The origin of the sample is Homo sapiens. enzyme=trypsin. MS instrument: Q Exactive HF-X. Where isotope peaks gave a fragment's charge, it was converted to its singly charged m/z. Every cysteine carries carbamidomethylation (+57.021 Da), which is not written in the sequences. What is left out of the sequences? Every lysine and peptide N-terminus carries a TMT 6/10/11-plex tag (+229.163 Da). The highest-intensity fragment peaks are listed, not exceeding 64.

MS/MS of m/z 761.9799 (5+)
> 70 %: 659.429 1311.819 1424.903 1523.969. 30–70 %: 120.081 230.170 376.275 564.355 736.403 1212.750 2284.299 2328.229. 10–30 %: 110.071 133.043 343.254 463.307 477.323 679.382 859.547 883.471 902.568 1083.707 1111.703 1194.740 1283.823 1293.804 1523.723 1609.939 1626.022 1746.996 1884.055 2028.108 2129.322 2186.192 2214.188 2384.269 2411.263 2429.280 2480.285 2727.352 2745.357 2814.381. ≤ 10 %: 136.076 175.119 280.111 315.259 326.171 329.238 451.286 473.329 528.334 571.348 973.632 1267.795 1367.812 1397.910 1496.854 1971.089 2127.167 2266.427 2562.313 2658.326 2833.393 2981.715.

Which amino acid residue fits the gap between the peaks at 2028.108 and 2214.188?
Spacing 186.080 -> tryptophan (W), residue mass 186.079.

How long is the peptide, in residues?
Residues: 27.

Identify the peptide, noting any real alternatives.
* LPMPNLKDELHHSGWNTCSSCFGDSTK: 0.99

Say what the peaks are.
110.071 imm H; 120.081 imm F; 133.043 imm C(cam); 230.170 cleaved tag; 315.259 a1; 343.254 b1; 376.275 y1; 477.323 y2; 564.355 y3; 571.348 b3; 679.382 y4; 736.403 y5; 883.471 y6; 1367.812 b8; 1496.854 b9; 1609.939 b10; 1746.996 b11; 1884.055 b12; 1971.089 b13; 2028.108 b14; 2186.192 a15; 2214.188 b15; 2328.229 b16; 2411.263 b17-H2O; 2429.280 b17; 2658.326 b19-H2O; 2745.357 b20-H2O

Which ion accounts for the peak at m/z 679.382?
The peak at m/z 679.382 comes from y4, that is, the last 4 residues (DSTK), charge 1+.